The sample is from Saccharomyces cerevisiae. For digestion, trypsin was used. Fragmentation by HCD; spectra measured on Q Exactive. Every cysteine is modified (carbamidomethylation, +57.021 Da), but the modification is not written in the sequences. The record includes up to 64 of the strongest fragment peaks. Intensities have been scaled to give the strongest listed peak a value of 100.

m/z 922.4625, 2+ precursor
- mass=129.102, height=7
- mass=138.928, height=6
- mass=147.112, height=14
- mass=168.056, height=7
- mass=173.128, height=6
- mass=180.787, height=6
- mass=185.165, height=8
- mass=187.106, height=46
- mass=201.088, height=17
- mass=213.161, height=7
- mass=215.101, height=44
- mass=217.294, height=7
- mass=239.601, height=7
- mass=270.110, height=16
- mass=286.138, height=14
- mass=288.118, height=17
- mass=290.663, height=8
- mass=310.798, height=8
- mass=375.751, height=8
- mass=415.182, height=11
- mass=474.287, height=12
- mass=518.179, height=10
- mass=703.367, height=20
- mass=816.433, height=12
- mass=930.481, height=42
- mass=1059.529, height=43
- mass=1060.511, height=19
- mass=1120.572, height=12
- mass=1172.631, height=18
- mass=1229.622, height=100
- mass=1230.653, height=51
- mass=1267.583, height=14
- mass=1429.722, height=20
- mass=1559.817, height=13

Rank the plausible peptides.
#1 DVAESLGLENINDDVLK, probability 99%

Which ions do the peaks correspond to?
y1-H2O at 129.102, y1 at 147.112, VL-CO internal at 185.165, a2 at 187.106, AE internal at 201.088, VL internal at 213.161, b2 at 215.101, AES-H2O internal at 270.110, b3 at 286.138, AES internal at 288.118, b4 at 415.182, y4 at 474.287, y6 at 703.367, y7 at 816.433, y8 at 930.481, y9 at 1059.529, y10 at 1172.631, y11 at 1229.622

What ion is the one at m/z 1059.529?
The peak at m/z 1059.529 belongs to y9, i.e. the last 9 residues (ENINDDVLK), charge 1+.

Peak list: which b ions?
b2, b3 and b4.

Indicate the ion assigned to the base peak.
The ion observed at m/z 1229.622 is y11. It represents the last 11 residues (GLENINDDVLK), charge 1+.

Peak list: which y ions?
y1, y4, y6, y7, y8, y9, y10 and y11.